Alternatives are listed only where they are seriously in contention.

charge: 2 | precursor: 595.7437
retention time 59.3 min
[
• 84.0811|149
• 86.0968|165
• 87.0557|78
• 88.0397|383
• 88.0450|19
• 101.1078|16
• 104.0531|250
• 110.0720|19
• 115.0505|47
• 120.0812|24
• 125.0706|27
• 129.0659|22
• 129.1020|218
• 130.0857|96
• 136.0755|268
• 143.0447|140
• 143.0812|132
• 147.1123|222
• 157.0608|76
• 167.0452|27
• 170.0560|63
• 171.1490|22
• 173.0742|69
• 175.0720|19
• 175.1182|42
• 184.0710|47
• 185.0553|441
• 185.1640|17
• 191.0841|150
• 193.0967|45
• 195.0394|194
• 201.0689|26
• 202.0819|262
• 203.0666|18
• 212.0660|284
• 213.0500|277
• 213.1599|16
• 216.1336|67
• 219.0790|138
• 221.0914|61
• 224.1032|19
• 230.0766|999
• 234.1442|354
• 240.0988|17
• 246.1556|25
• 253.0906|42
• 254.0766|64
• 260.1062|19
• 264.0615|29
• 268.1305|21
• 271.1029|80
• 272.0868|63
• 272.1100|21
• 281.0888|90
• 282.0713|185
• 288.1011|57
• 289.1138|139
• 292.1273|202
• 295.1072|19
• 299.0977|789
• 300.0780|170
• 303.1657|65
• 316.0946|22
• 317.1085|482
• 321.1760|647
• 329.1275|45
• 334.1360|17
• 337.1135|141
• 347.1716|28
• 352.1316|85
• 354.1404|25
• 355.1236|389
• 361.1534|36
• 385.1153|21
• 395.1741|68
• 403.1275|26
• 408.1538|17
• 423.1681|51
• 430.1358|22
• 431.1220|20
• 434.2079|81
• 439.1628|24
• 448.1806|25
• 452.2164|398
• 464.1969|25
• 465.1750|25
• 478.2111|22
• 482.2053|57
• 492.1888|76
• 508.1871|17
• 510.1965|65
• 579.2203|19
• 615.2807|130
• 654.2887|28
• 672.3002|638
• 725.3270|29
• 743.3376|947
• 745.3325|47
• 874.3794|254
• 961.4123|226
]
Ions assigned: y1 +K (147.11) | y2 +S (234.14) | y3 +S (321.18) | y4 +M (452.22) | y5 +Y (615.28) | y6 +G (672.30) | y7 +A (743.34) | y8 +M (874.38) | y9 +S (961.41) | b2 +DN (230.08) | b3 +S (317.11) | y1-H2O (129.10) | y1-NH3 (130.09) | y2-H2O (216.13) | y3-H2O (303.17) | y4-H2O (434.21) | y6-H2O (654.29) | y7-H2O (725.33) | b2-H2O (212.07) | b2-NH3 (213.05) | b3-H2O (299.10) | b4-H2O (430.14) | b4-NH3 (431.12) | a1 (88.04) | a2 (202.08) | a3 (289.11) | int AG (129.07) | int SS-H2O (157.06) | int SS (175.07) | int SM-CO (191.08) | int GY-CO (193.10) | int SM-H2O (201.07) | int SM (219.08) | int GY (221.09) | int MAG (260.11) | int AGY (292.13) | int GYM (352.13) | int MAGY (423.17) | int GYMS (439.16) | immonium K-NH3 (84.08) | immonium N (87.06) | immonium K (101.11) | immonium M (104.05) | immonium Y (136.08)
Proposed peptide: DNSMAGYMSSK
Match confidence: 0.99
Other possibilities: n/a
Elemental formula: C47H75N13O19S2; Monoisotopic mass: 1189.4744 Da; Precursor mass error: -1.3 ppm; Bonds covered: 9 of 10; Neutral mass: 1189.473 Da; Order taken from the database: D1-N2

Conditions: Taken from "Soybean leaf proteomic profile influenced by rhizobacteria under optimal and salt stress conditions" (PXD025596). Species sampled: Glycine max. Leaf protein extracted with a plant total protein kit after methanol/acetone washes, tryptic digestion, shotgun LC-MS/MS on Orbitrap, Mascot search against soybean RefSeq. Proteolytic enzyme: trypsin. Data were collected on Q Exactive HF.